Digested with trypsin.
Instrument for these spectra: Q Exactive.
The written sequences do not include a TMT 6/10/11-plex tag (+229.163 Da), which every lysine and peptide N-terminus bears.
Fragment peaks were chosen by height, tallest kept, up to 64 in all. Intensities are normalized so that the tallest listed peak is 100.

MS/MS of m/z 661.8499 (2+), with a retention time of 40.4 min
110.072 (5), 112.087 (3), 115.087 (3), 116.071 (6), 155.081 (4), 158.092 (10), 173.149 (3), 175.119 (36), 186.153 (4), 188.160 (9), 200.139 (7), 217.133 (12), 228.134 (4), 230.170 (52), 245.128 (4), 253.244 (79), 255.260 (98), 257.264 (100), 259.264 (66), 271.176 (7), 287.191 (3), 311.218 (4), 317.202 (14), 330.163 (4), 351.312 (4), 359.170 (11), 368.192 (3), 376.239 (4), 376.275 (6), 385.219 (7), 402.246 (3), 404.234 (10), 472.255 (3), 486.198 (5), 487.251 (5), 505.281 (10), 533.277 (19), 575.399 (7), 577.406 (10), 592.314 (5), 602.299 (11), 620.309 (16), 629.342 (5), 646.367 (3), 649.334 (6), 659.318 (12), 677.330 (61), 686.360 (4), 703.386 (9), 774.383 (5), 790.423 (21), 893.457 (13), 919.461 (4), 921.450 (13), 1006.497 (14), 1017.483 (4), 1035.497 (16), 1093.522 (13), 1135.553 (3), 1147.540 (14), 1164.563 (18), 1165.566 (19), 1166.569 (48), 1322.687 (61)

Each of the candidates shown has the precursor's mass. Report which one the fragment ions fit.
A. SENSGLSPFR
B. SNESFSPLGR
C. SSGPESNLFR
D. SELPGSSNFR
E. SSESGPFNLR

E
The matched b and y ions number 3 for A, 3 for B, 6 for C, 3 for D and 15 for E.

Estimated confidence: 0.99
Identified fragments: {"175.119": "y1", "402.246": "y3", "646.367": "y5", "703.386": "y6", "790.423": "y7", "919.461": "y8", "1006.497": "y9", "317.202": "b1", "404.234": "b2", "533.277": "b3", "620.309": "b4", "677.330": "b5", "774.383": "b6", "921.450": "b7", "1035.497": "b8", "158.092": "y1-NH3", "271.176": "y2-NH3", "385.219": "y3-NH3", "629.342": "y5-NH3", "686.360": "y6-NH3", "602.299": "b4-H2O", "659.318": "b5-H2O", "1017.483": "b8-H2O", "376.239": "a2", "505.281": "a3", "592.314": "a4", "649.334": "a5", "893.457": "a7", "1322.687": "p", "359.170": "int(PFN)", "472.255": "int(PFNL)", "112.087": "immonium R-NH3", "230.170": "intact tag"}